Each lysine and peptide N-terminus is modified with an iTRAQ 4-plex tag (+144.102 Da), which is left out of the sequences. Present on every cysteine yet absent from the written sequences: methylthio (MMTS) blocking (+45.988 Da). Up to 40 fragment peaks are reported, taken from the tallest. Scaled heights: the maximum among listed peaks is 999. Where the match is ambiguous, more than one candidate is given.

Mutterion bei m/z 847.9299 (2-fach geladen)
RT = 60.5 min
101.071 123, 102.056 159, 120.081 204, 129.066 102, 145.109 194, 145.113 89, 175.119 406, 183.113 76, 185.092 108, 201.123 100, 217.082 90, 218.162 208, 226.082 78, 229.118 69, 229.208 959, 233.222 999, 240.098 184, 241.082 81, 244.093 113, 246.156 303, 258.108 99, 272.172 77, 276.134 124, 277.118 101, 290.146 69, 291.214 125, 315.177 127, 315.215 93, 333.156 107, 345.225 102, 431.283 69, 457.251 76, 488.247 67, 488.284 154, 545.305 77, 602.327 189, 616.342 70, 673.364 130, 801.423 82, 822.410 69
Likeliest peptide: TLEQQENFSEVAR [0.99]
Modified residues: only the fixed ones
Formula: C69[13C]3H115N20[15N]O26
Calculated mass: 1693.8393 Da
Share of listed intensity explained: 30%
Bonds covered: 6 of 12
Protein: Ankyrin-2 (Ank2, Q8C8R3)
Precursor neutral mass: 1693.845 Da
Peaks accounted for: Imm-Q = 101.07, Imm-E = 102.06, Imm-F = 120.08, tag ion = 145.11, y1 = 175.12, a1 = 218.16, b1 = 246.16, y3 = 345.23, b3 = 488.28, b4 = 616.34, y7 = 822.41
Likely interfering peptide: AVTEGAQAVEEPSIC (2+, m/z 847.40): b2 = 315.22, b4 = 545.31, b5 = 602.33, b6 = 673.36, b7 = 801.42

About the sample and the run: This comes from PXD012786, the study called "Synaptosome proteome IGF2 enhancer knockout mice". Derived from Mus musculus. Conditions of this sample: strain: 129S1 background; material: striatal synaptosomes; itraq channels: wild type and Igf2 enhancer knockout striatum pools. Proteins were digested with trypsin. Note that the instrument was Q Exactive.